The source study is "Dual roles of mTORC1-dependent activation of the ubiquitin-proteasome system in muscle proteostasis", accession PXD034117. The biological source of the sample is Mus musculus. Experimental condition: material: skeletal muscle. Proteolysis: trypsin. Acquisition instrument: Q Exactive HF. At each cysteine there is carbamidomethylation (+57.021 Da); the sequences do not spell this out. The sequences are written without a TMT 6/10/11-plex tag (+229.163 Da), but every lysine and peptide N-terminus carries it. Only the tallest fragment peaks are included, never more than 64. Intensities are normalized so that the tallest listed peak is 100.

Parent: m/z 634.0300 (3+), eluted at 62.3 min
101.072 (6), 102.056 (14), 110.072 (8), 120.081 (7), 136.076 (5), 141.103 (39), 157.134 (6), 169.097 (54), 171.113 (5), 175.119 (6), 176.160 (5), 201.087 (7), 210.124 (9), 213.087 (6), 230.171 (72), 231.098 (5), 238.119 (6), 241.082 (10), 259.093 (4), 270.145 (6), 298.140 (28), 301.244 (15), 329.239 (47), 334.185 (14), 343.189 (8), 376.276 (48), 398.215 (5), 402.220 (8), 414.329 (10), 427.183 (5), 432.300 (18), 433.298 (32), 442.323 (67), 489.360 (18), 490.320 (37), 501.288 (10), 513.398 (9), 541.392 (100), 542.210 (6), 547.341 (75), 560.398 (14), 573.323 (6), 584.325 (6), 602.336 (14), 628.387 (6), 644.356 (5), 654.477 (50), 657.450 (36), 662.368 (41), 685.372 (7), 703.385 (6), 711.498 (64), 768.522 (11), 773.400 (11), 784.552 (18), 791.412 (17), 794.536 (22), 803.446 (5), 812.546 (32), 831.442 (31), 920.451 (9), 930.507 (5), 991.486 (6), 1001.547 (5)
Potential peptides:
* VIVLGTPAEEDGGGK - 90%
Elemental formula: C78[13C]8H144N18[15N]2O27
Monoisotopic mass: 1899.0719 Da
Mass error: -2.0 ppm
Matched intensity: 77%
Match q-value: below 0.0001
Source protein: Xaa-Arg dipeptidase (Pm20d2, A3KG59)
Location: 151-165
Measured neutral mass: 1899.068 Da
Residues the ladder does not order: none
Peak assignments: 376.276 -> y1 +K, 433.298 -> y2 +G, 490.320 -> y3 +G, 547.341 -> y4 +G, 662.368 -> y5 +D, 791.412 -> y6 +E, 920.451 -> y7 +E, 991.486 -> y8 +A, 329.239 -> b1 +V, 442.323 -> b2 +I, 541.392 -> b3 +V, 654.477 -> b4 +L, 711.498 -> b5 +G, 812.546 -> b6 +T, 644.356 -> y5-H2O, 773.400 -> y6-H2O, 794.536 -> b6-H2O, 301.244 -> a1, 414.329 -> a2, 513.398 -> a3, 784.552 -> a6, 141.103 -> internal PA-CO, 169.097 -> internal PA, 171.113 -> internal LG, 201.087 -> internal AE, 231.098 -> internal EE-CO, 241.082 -> internal EE-H2O, 259.093 -> internal EE, 270.145 -> internal TPA, 298.140 -> internal PAE, 427.183 -> internal PAEE, 542.210 -> internal PAEED, 102.056 -> immonium E, 230.171 -> whole tag